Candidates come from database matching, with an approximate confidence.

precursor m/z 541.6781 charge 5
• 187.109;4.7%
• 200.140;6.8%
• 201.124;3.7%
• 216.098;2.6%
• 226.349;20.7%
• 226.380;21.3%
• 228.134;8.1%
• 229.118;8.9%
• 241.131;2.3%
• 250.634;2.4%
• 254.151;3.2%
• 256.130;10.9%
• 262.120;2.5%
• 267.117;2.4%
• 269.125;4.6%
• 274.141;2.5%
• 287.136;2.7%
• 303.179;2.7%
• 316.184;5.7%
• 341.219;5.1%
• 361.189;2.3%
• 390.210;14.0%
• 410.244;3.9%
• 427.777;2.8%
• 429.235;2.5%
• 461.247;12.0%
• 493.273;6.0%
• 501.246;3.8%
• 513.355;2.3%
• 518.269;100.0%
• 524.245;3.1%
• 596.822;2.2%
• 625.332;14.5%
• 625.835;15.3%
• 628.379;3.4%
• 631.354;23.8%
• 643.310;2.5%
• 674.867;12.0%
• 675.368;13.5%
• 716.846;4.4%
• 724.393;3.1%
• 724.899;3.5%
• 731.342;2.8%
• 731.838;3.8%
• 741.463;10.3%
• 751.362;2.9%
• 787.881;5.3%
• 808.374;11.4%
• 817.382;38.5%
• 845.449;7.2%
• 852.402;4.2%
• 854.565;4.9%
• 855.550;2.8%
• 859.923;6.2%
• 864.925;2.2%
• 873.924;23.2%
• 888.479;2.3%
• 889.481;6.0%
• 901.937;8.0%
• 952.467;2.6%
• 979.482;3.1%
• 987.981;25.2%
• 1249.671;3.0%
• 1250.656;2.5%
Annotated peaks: int NI-CO at 200.140, int TV at 201.124, int SQ at 216.098, int NI at 228.134, int LD at 229.118, y5-H2O++ at 250.634, b3-H2O at 254.151, int ASQ-H2O at 269.125, int ASQ at 287.136, y2 at 303.179, y6++ at 316.184, int NIL at 341.219, y3 at 390.210, y4 at 461.247, y5-NH3 at 501.246, y5 at 518.269, y6 at 631.354, b11++ at 643.310, b12++ at 716.846, b13-H2O++ at 751.362, b14-H2O++ at 808.374, b14++ at 817.382, y8 at 845.449, b15-H2O++ at 864.925, b15++ at 873.924, b17++ at 987.981
Candidate: ATVTQMEHHHLFSNILDVLGASQR, probability 90%
PTMs: none; Elemental formula: C117H186N36O36S; Precursor error: -0.4 ppm; Matched intensity: 59%; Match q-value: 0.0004; Taxon: Homo sapiens; Residues the ladder does not order: A1-L11, S13-N14, Q23-R24

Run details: Species of origin: Homo sapiens. Sample details: strain: MCF7; material: cells; extract: pan-14-3-3 immunoprecipitation. The digestion used trypsin. Instrument: Orbitrap Exploris 480, HCD.